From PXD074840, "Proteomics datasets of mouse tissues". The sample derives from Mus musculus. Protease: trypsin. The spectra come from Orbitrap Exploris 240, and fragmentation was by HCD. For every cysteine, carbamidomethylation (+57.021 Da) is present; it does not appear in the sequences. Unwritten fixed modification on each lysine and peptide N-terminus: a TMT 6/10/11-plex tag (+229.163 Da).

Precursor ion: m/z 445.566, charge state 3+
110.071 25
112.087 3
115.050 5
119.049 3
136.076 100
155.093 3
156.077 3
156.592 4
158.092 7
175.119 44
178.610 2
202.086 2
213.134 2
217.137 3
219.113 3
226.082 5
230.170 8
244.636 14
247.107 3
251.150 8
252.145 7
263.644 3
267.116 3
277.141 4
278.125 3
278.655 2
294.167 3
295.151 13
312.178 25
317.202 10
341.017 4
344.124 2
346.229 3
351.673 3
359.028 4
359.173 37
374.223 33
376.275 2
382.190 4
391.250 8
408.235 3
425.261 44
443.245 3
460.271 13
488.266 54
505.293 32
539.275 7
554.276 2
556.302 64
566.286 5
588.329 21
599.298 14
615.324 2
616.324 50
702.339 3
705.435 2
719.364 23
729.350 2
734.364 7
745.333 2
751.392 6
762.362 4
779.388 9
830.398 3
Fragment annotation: [(110.071, "immonium H"), (112.087, "immonium R-NH3"), (136.076, "immonium Y"), (156.592, "y2++"), (158.092, "y1-NH3"), (175.119, "y1"), (213.134, "y3++"), (230.170, "intact tag"), (251.150, "int(LH)"), (278.655, "y4++"), (294.167, "y2-H2O"), (295.151, "y2-NH3"), (312.178, "y2"), (317.202, "b1"), (346.229, "a2"), (351.673, "y5-NH3++"), (374.223, "b2"), (382.190, "int(MLH)"), (408.235, "y3-NH3"), (425.261, "y3"), (460.271, "a3"), (488.266, "b3"), (539.275, "y4-NH3"), (556.302, "y4"), (588.329, "a4"), (599.298, "b4-NH3"), (616.324, "b4"), (702.339, "y5-NH3"), (719.364, "y5"), (751.392, "a5"), (762.362, "b5-NH3"), (779.388, "b5"), (830.398, "y6-NH3")]
Matches:
1. SGNQYMLHR (confident)
Modified residues: only the fixed ones | Matched intensity: 77% | Bond coverage: 8 of 8 | Stretches of unproven order: none